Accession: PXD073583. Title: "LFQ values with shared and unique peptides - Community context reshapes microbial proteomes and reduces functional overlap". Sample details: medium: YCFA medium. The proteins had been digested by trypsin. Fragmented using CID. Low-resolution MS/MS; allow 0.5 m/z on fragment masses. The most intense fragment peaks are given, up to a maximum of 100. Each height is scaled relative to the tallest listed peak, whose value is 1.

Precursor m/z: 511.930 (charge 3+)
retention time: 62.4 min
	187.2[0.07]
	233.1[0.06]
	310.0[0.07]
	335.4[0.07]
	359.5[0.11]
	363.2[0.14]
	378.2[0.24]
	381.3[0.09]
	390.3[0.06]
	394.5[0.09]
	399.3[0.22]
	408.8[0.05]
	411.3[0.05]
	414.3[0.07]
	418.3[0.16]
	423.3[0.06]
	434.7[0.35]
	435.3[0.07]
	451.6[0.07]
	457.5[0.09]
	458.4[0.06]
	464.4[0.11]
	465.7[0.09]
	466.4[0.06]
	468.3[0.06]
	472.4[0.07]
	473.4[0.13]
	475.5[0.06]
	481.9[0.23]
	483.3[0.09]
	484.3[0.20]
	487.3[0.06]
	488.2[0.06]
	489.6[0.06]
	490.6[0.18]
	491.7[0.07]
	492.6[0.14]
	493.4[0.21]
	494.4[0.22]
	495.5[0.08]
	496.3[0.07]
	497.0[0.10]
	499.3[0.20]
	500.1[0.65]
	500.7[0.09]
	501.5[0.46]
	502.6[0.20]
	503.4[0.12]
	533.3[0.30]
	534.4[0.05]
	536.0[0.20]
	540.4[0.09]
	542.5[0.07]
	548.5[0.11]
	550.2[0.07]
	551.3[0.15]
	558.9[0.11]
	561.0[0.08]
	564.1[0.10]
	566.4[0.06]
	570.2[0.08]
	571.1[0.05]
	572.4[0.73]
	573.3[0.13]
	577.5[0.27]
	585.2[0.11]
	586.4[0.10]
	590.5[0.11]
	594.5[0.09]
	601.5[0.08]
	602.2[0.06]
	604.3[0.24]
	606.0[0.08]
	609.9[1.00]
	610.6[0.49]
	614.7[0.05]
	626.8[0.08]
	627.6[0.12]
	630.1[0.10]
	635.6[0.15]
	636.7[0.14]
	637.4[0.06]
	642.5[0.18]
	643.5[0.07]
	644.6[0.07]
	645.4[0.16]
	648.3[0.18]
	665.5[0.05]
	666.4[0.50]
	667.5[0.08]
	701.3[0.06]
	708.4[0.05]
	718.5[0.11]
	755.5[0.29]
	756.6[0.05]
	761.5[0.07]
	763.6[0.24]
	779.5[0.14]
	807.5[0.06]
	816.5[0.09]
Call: M(ox)GAPVIGLIDSTGMR
Confidence in the match: confident
Other possibilities: none close
Molecular formula: C64H112N18O21S2
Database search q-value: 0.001
Protein match: Acetyl-CoA carboxylase, carboxyltransferase component (SAMN02745229_02303, A0A1M5ZIK5)
Location: 90-104
Measured neutral mass: 1532.768 Da
Residues the ladder does not order: M1-G2, P4-V5, G13-R15
Fragment annotation: 666.4 y6, 434.7 b9^2, 755.5 b8, 378.2 b8^2, 536.0 b11^2, 642.5 b7, 551.3 y5, 779.5 y7, 363.2 y3, 492.6 b10^2, 464.4 y4, 630.1 y12^2, 667.5 y6 iso1, 472.4 b5, 643.5 b7 iso1, 475.5 y9^2, 390.3 y7^2, 756.6 b8 iso1, 665.5 y13^2